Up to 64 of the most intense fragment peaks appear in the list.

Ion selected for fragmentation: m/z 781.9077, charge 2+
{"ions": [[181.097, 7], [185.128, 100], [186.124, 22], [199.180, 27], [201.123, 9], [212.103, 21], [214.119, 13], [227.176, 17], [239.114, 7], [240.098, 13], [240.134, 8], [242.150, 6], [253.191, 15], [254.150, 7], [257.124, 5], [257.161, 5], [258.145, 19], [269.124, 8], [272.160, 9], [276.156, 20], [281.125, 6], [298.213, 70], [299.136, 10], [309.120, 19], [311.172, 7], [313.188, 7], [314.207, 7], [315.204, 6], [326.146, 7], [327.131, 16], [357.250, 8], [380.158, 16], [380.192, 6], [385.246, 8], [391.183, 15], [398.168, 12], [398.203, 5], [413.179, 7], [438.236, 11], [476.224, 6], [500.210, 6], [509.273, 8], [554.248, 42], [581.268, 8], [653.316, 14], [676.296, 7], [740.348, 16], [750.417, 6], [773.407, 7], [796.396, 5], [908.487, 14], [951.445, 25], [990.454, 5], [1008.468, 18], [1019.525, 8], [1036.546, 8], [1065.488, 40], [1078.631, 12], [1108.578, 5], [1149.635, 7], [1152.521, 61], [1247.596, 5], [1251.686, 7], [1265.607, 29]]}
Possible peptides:
1. AIILSGGPNSVYDEK | high, 99%
Modifications: none | Chemical formula: C69H111N17O24 | Calculated monoisotopic mass: 1561.7988 Da | Precursor mass error: +1.3 ppm | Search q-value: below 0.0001 | Protein's organism: Chlorobaculum tepidum | Residues the ladder does not order: A1-I2, P8-N9, E14-K15
Peak annotations: b2 = 185.128, b3 = 298.213, y11 = 1152.521, y4 = 554.248, y10 = 1065.488, y12 = 1265.607, internal II-CO = 199.180, y8 = 951.445, internal PN = 212.103, y2 = 276.156, y2-H2O = 258.145, y9 = 1008.468, internal II = 227.176, y6 = 740.348, y3 = 391.183, y5 = 653.316, internal PNS = 299.136, internal LS = 201.123, internal GPN = 269.124, internal ILS = 314.207, internal GGPN = 326.146, internal PNSVYD = 676.296, internal PNS-H2O = 281.125, y8²⁺ = 476.224, internal PNSV = 398.203, y9-H2O = 990.454, y12-H2O = 1247.596
Probable second peptide in the scan: QQSALQSAIQAYQK [z=2] - b2 = 257.124, y3 = 438.236, y4 = 509.273, y6 = 750.417, y8 = 908.487, y9 = 1036.546, y10 = 1149.635

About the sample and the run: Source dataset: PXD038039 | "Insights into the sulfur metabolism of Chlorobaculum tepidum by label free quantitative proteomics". Sample origin: Chlorobaculum tepidum TLS. Sample details: material: whole cell lysate; time: 40 hours post incubation. Enzyme: trypsin. Fragmentation technique: HCD.